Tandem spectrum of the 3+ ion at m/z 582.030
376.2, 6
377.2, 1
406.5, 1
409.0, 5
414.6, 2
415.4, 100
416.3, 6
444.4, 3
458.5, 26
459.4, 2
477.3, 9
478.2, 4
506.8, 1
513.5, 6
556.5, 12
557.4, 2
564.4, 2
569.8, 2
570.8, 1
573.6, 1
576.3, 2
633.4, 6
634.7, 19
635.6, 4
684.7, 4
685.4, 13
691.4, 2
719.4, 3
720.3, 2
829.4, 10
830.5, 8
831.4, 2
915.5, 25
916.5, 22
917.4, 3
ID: K[+229.1629]VFDPVPVGVTK[+229.1629] (prob. 80%); or [+229.1629]-KVFDPVPVGVTK[+229.1629] (prob. 20%)
Protein: ATP-dependent RNA helicase A (DHX9, Q08211); Protein positions: 697-708; Species: Homo sapiens; Observed mass: 1743.068 Da
Peak assignments (top candidate): 376.2 -> y1 | 377.2 -> y1 iso1 | 415.4 -> y6++ | 458.5 -> b6++ | 477.3 -> y2 | 513.5 -> y8++ | 556.5 -> b8++ | 633.4 -> y4 | 634.7 -> b10++ | 691.4 -> a4 | 719.4 -> b4 | 829.4 -> y6 | 915.5 -> b6

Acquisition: Organism(s): Homo sapiens. Proteins were digested with trypsin. Instrument = Orbitrap Fusion Lumos; fragmentation = CID. Low-resolution MS/MS; allow 0.5 m/z on fragment masses.